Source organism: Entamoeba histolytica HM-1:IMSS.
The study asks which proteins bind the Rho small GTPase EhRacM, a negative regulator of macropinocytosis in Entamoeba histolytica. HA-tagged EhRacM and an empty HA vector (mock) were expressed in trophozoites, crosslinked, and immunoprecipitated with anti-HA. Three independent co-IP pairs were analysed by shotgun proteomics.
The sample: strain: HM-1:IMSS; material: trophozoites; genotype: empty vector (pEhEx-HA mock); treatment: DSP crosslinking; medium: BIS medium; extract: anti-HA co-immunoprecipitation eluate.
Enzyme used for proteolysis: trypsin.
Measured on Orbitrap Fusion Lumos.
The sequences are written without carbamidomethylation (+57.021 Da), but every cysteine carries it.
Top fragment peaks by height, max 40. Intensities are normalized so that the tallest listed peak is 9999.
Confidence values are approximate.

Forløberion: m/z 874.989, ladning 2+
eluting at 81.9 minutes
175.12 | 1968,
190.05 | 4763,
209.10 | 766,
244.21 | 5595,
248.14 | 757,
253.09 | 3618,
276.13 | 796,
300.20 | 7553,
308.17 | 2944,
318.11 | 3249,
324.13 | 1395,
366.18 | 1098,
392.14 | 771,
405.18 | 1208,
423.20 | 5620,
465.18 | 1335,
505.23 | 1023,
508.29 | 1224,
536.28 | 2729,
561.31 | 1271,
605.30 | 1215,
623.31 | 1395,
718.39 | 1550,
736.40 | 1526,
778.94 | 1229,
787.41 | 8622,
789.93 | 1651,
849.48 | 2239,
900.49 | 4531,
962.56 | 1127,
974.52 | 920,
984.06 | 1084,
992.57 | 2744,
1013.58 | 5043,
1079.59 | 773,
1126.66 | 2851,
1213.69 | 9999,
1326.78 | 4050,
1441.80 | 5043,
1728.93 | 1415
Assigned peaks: [(175.12, "y1+"), (561.31, "y4+"), (787.41, "y6+"), (900.49, "y7+"), (1013.58, "y8+"), (1126.66, "y9+"), (1213.69, "y10+"), (1326.78, "y11+"), (1441.80, "y12+"), (789.93, "y13++"), (308.17, "b3+"), (423.20, "b4+"), (536.28, "b5+"), (623.31, "b6+"), (736.40, "b7+"), (849.48, "b8+"), (962.56, "b9+"), (605.30, "b6-H2O+"), (718.39, "b7-H2O+"), (508.29, "a5+"), (209.10, "internal AH"), (253.09, "internal HD"), (324.13, "internal AHD"), (366.18, "internal HDI")]
Match: VAHDISLLIPEIWSR [confident, 99%]
Mods: none; Elemental formula: C81H129N21O22; Calculated monoisotopic mass: 1747.9621 Da; Cleavages seen: 10 of 14; Protein: PPi-type phosphoenolpyruvate carboxykinase 1 (PEPCK1, C4LY96); Position in protein: 920-934; Precursor neutral mass: 1747.963 Da; Order not shown by the fragments: V1-A2, P10-E11, I12-S14